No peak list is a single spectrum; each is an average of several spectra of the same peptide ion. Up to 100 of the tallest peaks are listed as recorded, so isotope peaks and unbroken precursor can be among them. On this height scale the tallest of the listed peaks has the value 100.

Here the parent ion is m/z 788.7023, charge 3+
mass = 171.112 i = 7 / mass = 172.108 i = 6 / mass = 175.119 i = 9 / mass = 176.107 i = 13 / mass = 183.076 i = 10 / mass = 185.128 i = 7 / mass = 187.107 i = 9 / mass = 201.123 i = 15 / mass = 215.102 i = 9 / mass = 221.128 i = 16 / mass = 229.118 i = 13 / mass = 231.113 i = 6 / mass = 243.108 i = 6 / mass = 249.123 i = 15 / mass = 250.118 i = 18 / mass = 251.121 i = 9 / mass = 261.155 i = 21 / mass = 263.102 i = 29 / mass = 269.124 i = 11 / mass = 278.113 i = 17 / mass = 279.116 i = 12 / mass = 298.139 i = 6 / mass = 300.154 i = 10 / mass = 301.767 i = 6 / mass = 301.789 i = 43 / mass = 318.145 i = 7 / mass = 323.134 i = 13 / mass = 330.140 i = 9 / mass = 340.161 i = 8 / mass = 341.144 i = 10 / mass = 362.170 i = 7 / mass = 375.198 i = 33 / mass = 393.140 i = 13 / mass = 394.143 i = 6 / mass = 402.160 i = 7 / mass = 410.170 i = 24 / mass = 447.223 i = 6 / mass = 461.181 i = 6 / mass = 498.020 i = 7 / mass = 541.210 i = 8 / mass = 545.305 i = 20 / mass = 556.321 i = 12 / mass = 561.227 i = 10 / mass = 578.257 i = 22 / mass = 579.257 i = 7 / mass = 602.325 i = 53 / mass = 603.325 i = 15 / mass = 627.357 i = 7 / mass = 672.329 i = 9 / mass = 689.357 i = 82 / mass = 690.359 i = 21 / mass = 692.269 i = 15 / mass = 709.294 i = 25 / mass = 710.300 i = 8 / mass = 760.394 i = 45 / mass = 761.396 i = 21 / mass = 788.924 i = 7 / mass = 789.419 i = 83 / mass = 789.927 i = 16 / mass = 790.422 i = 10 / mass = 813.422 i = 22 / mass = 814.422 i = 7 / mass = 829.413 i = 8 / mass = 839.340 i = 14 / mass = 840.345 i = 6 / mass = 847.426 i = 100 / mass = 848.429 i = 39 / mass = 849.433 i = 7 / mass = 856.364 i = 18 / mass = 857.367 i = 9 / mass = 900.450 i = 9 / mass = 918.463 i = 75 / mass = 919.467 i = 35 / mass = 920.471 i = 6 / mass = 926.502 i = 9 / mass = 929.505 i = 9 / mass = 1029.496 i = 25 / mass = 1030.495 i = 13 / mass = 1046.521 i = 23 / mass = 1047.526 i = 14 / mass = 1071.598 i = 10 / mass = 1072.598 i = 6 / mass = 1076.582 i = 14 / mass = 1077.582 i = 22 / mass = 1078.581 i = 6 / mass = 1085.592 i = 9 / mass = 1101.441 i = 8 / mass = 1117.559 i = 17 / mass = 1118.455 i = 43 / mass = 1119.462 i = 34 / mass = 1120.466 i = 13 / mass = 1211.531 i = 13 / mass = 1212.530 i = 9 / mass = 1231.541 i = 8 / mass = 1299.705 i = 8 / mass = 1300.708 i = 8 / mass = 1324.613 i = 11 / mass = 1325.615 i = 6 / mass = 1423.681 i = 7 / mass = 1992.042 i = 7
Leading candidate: FTSNQM(ox)FFDLAQASASGGLNNK (prob. 99%)
Modified residues: oxidation on M6
Explained intensity: 53%
Marked peaks: 171.112 [internal GL], 185.128 [internal LA], 201.123 [internal DL-CO], 221.128 [a2], 229.118 [internal DL], 231.113 [b2-H2O], 243.108 [internal NQ], 249.123 [b2], 261.155 [y2], 263.102 [internal FD], 300.154 [internal DLA], 318.145 [b3-H2O], 330.140 [internal SNQ], 375.198 [y3], 410.170 [internal FFD], 447.223 [internal FDLA], 545.305 [y5], 561.227 [b5-NH3], 578.257 [b5], 579.257 [b5 13C], 602.325 [y6], 603.325 [y6 13C], 672.329 [y7-NH3], 689.357 [y7], 690.359 [y7 13C], 760.394 [y8], 761.396 [y8 13C], 829.413 [y9-H2O], 847.426 [y9], 848.429 [y9 13C], 849.433 [y9 13C2], 900.450 [y10-H2O], 918.463 [y10], 919.467 [y10 13C], 920.471 [y10 13C2], 1029.496 [y11-NH3], 1030.495 [y11-NH3 13C], 1046.521 [y11], 1047.526 [y11 13C], 1117.559 [y12]

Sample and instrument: Taxon: Escherichia coli. The experiment used HCD for fragmentation.